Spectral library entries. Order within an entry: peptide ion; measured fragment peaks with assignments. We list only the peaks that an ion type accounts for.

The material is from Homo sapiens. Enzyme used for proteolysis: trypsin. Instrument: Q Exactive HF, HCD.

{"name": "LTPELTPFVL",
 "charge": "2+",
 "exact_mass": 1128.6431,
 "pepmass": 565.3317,
 "mzs": [84.0451, 86.0969, 102.0555, 120.0810, 132.1019, 171.1133, 187.1442, 199.1082, 215.1392, 217.1336, 227.1025, 231.1702, 245.1283, 247.1446, 340.1874, 344.1978, 346.1759, 413.2406, 423.2220, 441.2356, 445.2440, 475.2911, 536.3063, 538.2874, 554.3193, 558.3251, 576.3369, 637.3547, 655.3632, 685.3565, 734.4056, 752.4196, 881.4853, 899.4834],
 "intensities": [768, 9999, 341, 3733, 3596, 318, 1759, 423, 1684, 925, 1736, 1578, 1853, 368, 1637, 897, 626, 263, 1426, 2243, 617, 879, 389, 496, 486, 265, 465, 1171, 819, 1948, 272, 389, 742, 497],
 "ion": ["imm(E-H2O)", "imm(L/I)", "imm(E)", "imm(F)", "y1", "internal TP-CO", "a2", "internal TP", "b2", "internal PF-CO", "internal PE", "y2", "internal PF", "internal FV", "internal PEL", "internal PFV", "internal TPF", "a4", "b4-H2O", "b4", "internal TPFV", "y4", "b5-H2O", "internal PELTP", "b5", "y5-H2O", "y5", "b6-H2O", "b6", "internal PELTPF", "b7-H2O", "b7", "b8-H2O", "b8"]}
Conf.: very high

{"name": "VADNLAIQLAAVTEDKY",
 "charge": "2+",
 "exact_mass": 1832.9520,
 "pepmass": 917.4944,
 "mzs": [136.0760, 143.1183, 171.1135, 286.1416, 299.1745, 301.1158, 425.2053, 513.2718, 567.2854, 584.3109, 655.2925, 754.3647, 825.4040, 896.4379, 1009.5132, 1137.5879, 1250.6674, 1321.6919],
 "intensities": [5421, 4024, 4508, 3157, 3223, 4383, 4081, 3706, 3774, 3943, 7880, 5619, 6135, 6418, 7016, 7852, 9238, 9999],
 "ion": ["imm(Y)", "a2", "b2", "b3", "internal NLA", "internal ADN", "y3", "b5", "b6-NH3", "b6", "y5", "y6", "y7", "y8", "y9", "y10", "y11", "y12"]}
Conf.: high

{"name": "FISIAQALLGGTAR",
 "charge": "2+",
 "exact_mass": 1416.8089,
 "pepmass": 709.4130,
 "mzs": [101.0714, 120.0810, 175.1193, 233.1649, 261.1605, 330.1794, 348.1931, 461.2478, 574.3290, 687.4180, 758.4613, 886.5106, 957.5510, 1157.6648],
 "intensities": [571, 9999, 685, 1941, 959, 931, 518, 973, 816, 890, 998, 1148, 2189, 1971],
 "ion": ["imm(Q)", "imm(F)", "y1", "a2", "b2", "b3-H2O", "b3", "y5", "y6", "y7", "y8", "y9", "y10", "y12"]}
Conf.: very high

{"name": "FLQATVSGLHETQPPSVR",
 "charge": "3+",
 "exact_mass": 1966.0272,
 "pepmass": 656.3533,
 "mzs": [173.1280, 175.1192, 200.1031, 201.1228, 233.1648, 242.1497, 261.1600, 389.2195, 458.2742, 525.7723, 555.3253, 610.8211, 654.3401, 683.3868, 703.8669, 754.3950, 780.9061, 784.4307, 789.9178, 844.9471, 845.4327, 853.9423, 913.4728, 1050.5320, 1220.6548, 1307.6700],
 "intensities": [1133, 2983, 1158, 895, 9364, 2031, 3100, 1471, 1625, 2907, 9999, 1020, 3730, 1723, 2031, 3596, 1100, 5078, 4455, 1814, 6420, 2400, 5439, 5497, 1687, 2976],
 "ion": ["internal TV-CO", "y1", "internal QA", "internal TV", "a2", "internal LQ", "b2", "b3", "y4", "y9^2", "y5", "y11^2", "y12^2", "y6", "y13^2", "y14^2", "y15-H2O^2", "y7", "y15^2", "y16-H2O^2", "y16-NH3^2", "y16^2", "y8", "y9", "y11", "y12"]}
Conf.: very high

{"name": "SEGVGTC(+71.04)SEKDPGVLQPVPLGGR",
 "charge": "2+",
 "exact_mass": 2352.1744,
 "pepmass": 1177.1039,
 "mzs": [175.1190, 274.1045, 289.1603, 345.1803, 482.2769, 499.2996, 513.2325, 598.3704, 687.2849, 695.4203, 705.2852, 774.3141, 792.3141, 806.4596, 823.4783, 903.3693, 911.9827, 921.3738, 936.5697, 962.5059, 991.0170, 1040.5425, 1049.4580, 1069.0581, 1124.5813, 1146.4719, 1164.4838, 1168.0986, 1189.7073, 1304.7335, 1417.6399, 1432.8318, 1530.7106, 1561.8834, 1562.8877, 1648.9110, 1658.7679, 1822.9353, 1854.9047, 1981.0529],
 "intensities": [518, 323, 547, 262, 252, 3845, 278, 250, 348, 3880, 226, 225, 539, 309, 1286, 329, 310, 285, 1299, 474, 1034, 314, 548, 1336, 304, 908, 5244, 1751, 9999, 1889, 744, 971, 688, 266, 406, 928, 1104, 472, 977, 297],
 "ion": ["y1", "b3", "y3", "internal SEK", "y5-NH3", "y5", "b6-H2O", "y6", "b7-H2O", "y7", "b7", "b8-H2O", "b8", "y8-NH3", "y8", "b9-H2O", "y17^2", "b9", "y9", "y18^2", "y19^2", "y20^2", "b10", "y21^2", "y22-H2O^2", "b11-H2O", "b11", "precursor-H2O^2", "y12", "y13", "b14", "y14", "b15", "y15", "y15 13C", "y16", "b16", "y17", "b18", "y19"]}
Conf.: high